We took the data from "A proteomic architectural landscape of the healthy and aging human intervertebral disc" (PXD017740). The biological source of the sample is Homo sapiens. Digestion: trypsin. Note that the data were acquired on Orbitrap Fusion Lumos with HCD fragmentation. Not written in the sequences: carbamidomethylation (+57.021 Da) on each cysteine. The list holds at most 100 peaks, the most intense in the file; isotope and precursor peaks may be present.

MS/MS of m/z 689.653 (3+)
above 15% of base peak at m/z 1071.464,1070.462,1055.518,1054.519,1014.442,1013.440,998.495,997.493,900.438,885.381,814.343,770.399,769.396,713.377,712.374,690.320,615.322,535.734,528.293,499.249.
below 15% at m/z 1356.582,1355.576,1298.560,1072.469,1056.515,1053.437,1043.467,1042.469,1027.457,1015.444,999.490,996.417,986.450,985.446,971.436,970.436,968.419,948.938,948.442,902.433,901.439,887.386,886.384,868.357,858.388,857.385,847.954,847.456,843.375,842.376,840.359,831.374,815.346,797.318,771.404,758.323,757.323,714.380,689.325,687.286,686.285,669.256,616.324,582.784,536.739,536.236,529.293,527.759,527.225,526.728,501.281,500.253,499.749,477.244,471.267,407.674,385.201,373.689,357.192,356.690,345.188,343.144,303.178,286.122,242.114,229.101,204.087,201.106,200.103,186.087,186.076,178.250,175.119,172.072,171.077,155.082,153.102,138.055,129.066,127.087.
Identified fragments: 175.119 y1; 303.178 y3; 471.267 y5; 528.293 y6; 615.322 y7; 712.374 y8; 356.690 y8^2+; 769.396 y9; 385.201 y9^2+; 900.438 y10; 997.493 y11; 499.249 y11^2+; 1054.519 y12; 527.759 y12^2+; 948.442 y21^2+; 172.072 b1; 686.285 b6; 757.323 b7; 814.343 b8; 407.674 b8^2+; 885.381 b9; 1013.440 b10; 1070.462 b11; 535.734 b11^2+; 1298.560 b13; 1355.576 b14; 582.784 y13-H2O^2+; 669.256 b6-NH3; 797.318 b8-NH3; 868.357 b9-NH3; 996.417 b10-NH3; 1053.437 b11-NH3; 526.728 b11-H2O^2+; 527.225 b11-NH3^2+; 857.385 a9; 985.446 a10; 1042.469 a11; 127.087 internal-GP-CO; 129.066 internal-AG; 155.082 internal-GP; 186.087 internal-QG; 200.103 internal-AQ; 201.106 internal-PM-CO; 229.101 internal-PM; 242.114 internal-GPS; 286.122 internal-GPM; 343.144 internal-GPMG; 357.192 y8^2+ isotope; 499.749 y11^2+ isotope; 500.253 y11^2+ 2nd isotope; 529.293 y6 isotope; 536.236 b11^2+ isotope; 536.739 b11^2+ 2nd isotope; 616.324 y7 isotope; 687.286 b6 isotope; 713.377 y8 isotope; 714.380 y8 2nd isotope; 758.323 b7 isotope; 770.399 y9 isotope; 771.404 y9 2nd isotope; 815.346 b8 isotope; 858.388 a9 isotope; 886.384 b9 isotope; 887.386 b9 2nd isotope; 901.439 y10 isotope; 948.938 y21^2+ isotope; 986.450 a10 isotope; 998.495 y11 isotope; 999.490 y11 2nd isotope; 1014.442 b10 isotope; 1015.444 b10 2nd isotope; 1043.467 a11 isotope; 1055.518 y12 isotope; 1056.515 y12 2nd isotope; 1071.464 b11 isotope; 1072.469 b11 2nd isotope; 1356.582 b14 isotope
Interpretation: [+43.0058]-QGDRGEAGAQGPMGPSGPAGAR, probability 85%
Modifications: carbamylation on the N-terminus
Molecular formula: C81H131N31O31S
Monoisotopic mass: 2065.9348 Da
Backbone bonds with an ion: 15 of 21
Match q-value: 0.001
From protein: Collagen alpha-1(II) chain (COL2A1, P02458)
Measured neutral mass: 2065.937 Da
Order taken from the database: G2-E6, P18-A19, G20-A21